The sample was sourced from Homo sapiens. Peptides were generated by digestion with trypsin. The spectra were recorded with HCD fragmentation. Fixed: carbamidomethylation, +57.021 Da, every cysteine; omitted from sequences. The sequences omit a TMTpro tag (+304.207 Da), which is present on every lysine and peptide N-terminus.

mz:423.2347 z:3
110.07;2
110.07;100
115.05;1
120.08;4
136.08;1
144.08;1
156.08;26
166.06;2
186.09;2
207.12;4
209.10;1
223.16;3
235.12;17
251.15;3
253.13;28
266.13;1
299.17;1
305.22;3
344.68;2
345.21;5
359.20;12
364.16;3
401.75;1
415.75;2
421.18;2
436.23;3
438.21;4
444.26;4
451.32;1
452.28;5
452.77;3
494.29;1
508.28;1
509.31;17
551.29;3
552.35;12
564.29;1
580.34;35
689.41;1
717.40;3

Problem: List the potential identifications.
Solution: FGAHLGQPH
Certainty: 99%

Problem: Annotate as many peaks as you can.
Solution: 110.07 = immonium H, 120.08 = immonium F, 156.08 = y1, 186.09 = int GQ, 209.10 = int AH, 223.16 = int HL-CO, 235.12 = y2-H2O, 251.15 = int HL, 253.13 = y2, 266.13 = int GAH, 299.17 = int LGQ, 305.22 = tag ion, 344.68 = y6++, 359.20 = b4++, 364.16 = y3-NH3, 415.75 = b5++, 421.18 = y4-NH3, 436.23 = int HLGQ, 438.21 = y4, 444.26 = b6++, 452.28 = b1, 508.28 = b7++, 509.31 = b2, 551.29 = y5, 552.35 = a3, 580.34 = b3, 689.41 = a4, 717.40 = b4

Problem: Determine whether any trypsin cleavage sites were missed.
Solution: Zero.

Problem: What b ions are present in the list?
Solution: b1, b2, b3, b4, b5, b6 and b7.

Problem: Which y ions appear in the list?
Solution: y1, y2, y4, y5 and y6.

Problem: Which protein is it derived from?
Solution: Integrin beta-4 (ITGB4, P16144), residues 1088 to 1096.